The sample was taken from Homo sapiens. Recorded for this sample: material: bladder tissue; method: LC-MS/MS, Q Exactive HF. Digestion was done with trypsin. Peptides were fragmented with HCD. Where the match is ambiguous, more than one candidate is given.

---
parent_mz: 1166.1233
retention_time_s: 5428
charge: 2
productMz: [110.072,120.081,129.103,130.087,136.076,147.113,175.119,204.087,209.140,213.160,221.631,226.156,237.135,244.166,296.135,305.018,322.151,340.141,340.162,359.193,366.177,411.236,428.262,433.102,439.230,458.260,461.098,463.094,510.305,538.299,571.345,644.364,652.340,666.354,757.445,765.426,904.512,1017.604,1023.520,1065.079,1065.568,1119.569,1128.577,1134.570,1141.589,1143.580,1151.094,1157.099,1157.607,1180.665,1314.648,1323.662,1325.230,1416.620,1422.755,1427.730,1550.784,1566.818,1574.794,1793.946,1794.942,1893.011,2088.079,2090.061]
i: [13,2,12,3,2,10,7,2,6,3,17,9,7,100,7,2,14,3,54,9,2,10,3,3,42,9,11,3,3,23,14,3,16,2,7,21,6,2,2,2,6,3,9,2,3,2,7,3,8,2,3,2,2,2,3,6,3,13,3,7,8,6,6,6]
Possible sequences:
1. TTHVVNLGSNQYLFSVIVDPK, confident
Formula: C106H167N27O32; Calculated monoisotopic mass: 2330.2270 Da; Precursor mass error: +2.1 ppm; Explained intensity: 80%; Backbone bonds with an ion: 17 of 20; Source protein: NudC domain-containing protein 1 (NUDCD1, Q96RS6); Residues: 430-450; Taxon: Homo sapiens
Peak annotations: 110.07 is imm. H, 120.08 is imm. F, 129.10 is y(1)-H2O, 130.09 is y(1)-NH3, 136.08 is imm. Y, 147.11 is y(1), 209.14 is int(HV-CO), 213.16 is int(VI), 226.16 is y(2)-H2O, 237.14 is int(HV), 244.17 is y(2), 322.15 is b(3)-H2O, 340.16 is b(3), 359.19 is y(3), 411.24 is a(4), 439.23 is b(4), 458.26 is y(4), 510.31 is a(5), 538.30 is b(5), 571.35 is y(5), 652.34 is b(6), 757.45 is y(7), 765.43 is b(7), 904.51 is y(8), 1017.60 is y(9), 1023.52 is b(10), 1065.08 is y(19)++, 1157.61 is p-NH3++, 1180.67 is y(10), 1314.65 is b(12), 1422.76 is y(12), 1427.73 is b(13), 1566.82 is y(14), 1574.79 is b(14), 1793.95 is y(16), 1794.94 is y(16) iso1, 1893.01 is y(17), 2088.08 is b(19)